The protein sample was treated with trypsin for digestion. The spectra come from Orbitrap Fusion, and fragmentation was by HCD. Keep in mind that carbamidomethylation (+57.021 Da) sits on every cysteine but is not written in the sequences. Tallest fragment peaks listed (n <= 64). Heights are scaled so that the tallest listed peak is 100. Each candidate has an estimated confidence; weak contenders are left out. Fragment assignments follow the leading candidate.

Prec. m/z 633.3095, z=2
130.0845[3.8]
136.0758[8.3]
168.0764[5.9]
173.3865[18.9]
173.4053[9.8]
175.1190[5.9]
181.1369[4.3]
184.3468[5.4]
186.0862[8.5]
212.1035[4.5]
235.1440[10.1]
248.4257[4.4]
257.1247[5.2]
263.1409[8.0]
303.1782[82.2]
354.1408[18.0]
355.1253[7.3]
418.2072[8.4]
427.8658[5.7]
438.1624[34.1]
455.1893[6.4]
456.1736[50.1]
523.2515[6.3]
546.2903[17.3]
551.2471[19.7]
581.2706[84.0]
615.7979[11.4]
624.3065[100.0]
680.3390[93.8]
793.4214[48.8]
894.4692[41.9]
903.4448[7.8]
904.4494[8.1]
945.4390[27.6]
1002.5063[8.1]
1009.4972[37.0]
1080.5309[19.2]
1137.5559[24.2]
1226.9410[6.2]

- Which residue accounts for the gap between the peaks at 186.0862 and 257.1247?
  Measured gap 71.0385 versus residue mass 71.0371: a match to alanine (A).

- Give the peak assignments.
  175.1190 is y1 | 303.1782 is y2 | 418.2072 is y3 | 581.2706 is y4 | 680.3390 is y5 | 793.4214 is y6 | 894.4692 is y7 | 1009.4972 is y8 | 1080.5309 is y9 | 1137.5559 is y10 | 186.0862 is b2 | 257.1247 is b3 | 168.0764 is b2-H2O | 354.1408 is b4-H2O | 355.1253 is b4-NH3 | 455.1893 is b5-H2O | 456.1736 is b5-NH3 | 945.4390 is b9-H2O | 624.3065 is precursor-H2O²⁺ | 235.1440 is VY-CO internal | 263.1409 is VY internal | 136.0758 is imm Y

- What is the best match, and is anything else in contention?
  QGADTLVYDQR, probability 0.99

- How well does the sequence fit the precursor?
  The computed m/z is 633.3097; the error is therefore -0.3 ppm.

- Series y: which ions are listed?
  y1, y2, y3, y4, y5, y6, y7, y8, y9 and y10.

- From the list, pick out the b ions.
  b2 and b3.

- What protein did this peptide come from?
  2,3-dehydroadipyl-CoA hydratase (paaF1, A0A0D8FZ04), residues 76 to 86.